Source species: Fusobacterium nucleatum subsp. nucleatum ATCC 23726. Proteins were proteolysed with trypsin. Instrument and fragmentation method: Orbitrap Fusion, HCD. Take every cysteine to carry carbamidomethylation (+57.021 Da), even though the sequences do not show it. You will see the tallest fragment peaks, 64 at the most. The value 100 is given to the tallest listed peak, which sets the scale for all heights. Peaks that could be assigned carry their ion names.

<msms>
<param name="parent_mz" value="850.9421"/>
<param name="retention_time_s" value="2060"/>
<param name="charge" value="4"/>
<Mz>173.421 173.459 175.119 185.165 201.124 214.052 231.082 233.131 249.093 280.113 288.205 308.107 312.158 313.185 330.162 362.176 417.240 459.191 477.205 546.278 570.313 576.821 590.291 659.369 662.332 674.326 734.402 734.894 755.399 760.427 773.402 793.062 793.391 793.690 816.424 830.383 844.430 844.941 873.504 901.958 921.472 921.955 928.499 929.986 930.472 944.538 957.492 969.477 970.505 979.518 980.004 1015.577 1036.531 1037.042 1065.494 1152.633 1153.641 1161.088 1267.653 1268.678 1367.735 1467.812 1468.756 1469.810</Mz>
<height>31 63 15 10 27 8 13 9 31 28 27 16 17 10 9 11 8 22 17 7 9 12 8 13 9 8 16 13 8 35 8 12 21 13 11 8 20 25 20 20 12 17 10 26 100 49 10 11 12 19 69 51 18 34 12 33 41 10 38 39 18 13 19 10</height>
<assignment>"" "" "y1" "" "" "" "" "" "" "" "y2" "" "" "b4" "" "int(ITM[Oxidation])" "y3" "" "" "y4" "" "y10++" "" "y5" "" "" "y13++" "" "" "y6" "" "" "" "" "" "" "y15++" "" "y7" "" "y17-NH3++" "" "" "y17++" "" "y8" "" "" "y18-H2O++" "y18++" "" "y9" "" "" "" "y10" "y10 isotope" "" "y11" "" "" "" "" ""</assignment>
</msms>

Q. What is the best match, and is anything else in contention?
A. AALGAEGVGKDITM[Oxidation]IVGNGYTVDHAAITLEELR
How sure: confident, 99%

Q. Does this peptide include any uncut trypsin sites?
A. Yes, 1: after K10.

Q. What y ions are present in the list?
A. y1, y2, y3, y4, y5, y6, y7, y8, y9, y10, y11, y13, y15, y17 and y18.